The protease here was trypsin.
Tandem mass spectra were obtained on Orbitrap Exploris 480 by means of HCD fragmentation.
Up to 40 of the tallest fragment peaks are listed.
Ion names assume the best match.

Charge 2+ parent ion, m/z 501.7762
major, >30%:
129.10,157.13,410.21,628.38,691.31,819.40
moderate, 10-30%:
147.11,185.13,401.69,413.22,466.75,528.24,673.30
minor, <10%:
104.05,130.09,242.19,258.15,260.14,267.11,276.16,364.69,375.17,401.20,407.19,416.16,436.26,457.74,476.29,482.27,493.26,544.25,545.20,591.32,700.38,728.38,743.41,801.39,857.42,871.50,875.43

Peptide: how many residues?
8 residues long.

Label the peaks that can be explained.
y1 +K = 147.11; y2 +E = 276.16; y5 +PRV = 628.38; y6 +D = 743.41; y7 +K = 871.50; y7++ = 436.26; b2 +MK = 260.14; b3 +D = 375.17; y1-H2O = 129.10; y1-NH3 = 130.09; y2-H2O = 258.15; prec-NH3++ = 493.26; internal-PRVE = 482.27; imm. M = 104.05

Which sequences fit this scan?
MKDPRVEK
ID confidence: firm
Lower-ranked matches: -

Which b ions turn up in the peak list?
b2 and b3.